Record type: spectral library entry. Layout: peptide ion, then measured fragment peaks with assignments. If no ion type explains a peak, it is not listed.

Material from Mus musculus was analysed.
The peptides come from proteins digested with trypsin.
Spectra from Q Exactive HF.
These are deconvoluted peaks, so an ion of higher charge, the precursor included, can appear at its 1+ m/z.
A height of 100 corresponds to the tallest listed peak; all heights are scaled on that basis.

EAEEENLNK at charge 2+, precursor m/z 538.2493
147.113: 39% [y1]
173.092: 72% [a2]
183.077: 94% [b2-H2O]
200.140: 7% [internal NL-CO]
201.087: 38% [b2]
228.135: 14% [internal NL]
241.082: 85% [internal EE-H2O]
244.093: 11% [internal EN]
244.129: 21% [y2-NH3]
259.093: 40% [internal EE]
261.156: 76% [y2]
312.119: 53% [b3-H2O]
374.240: 42% [y3]
441.163: 8% [b4-H2O]
488.284: 61% [y4]
599.314: 22% [y5-H2O]
617.326: 95% [y5]
728.359: 31% [y6-H2O]
746.369: 93% [y6]
857.402: 22% [y7-H2O]
875.411: 100% [y7]
946.451: 10% [y8]
ID confidence: high, 99%

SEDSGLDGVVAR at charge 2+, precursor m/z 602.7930
143.118: 49% [internal GL-CO]
171.113: 26% [internal GL]
175.119: 56% [y1]
189.087: 71% [a2]
199.072: 7% [b2-H2O]
217.082: 48% [b2]
246.156: 8% [y2]
332.109: 15% [b3]
343.161: 9% [internal GLDG]
345.225: 17% [y3]
419.142: 9% [b4]
501.315: 62% [y5]
616.340: 71% [y6]
729.428: 25% [y7]
786.448: 64% [y8]
873.479: 57% [y9]
988.509: 100% [y10]
ID confidence: high, 99%

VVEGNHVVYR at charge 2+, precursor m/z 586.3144
171.149: 54% [a2]
175.119: 51% [y1]
199.144: 17% [b2]
338.184: 8% [y2]
422.726: 7% [y7^2+]
437.250: 16% [y3]
478.238: 22% [y8-H2O^2+]
487.245: 19% [y8^2+]
536.320: 9% [y4]
844.441: 40% [y7]
973.486: 100% [y8]
1072.554: 60% [y9]
ID confidence: high, 99%

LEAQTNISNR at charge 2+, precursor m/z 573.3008
175.119: 6% [y1]
200.103: 6% [internal AQ]
215.139: 39% [a2]
225.123: 3% [b2-H2O]
243.134: 31% [b2]
314.171: 2% [b3]
376.194: 20% [y3]
407.713: 2% [y7-H2O^2+]
489.278: 3% [y4]
603.320: 13% [y5]
704.368: 42% [y6]
832.428: 29% [y7]
886.438: 3% [y8-NH3]
903.463: 100% [y8]
1145.590: 12% [precursor]
ID confidence: high, 99%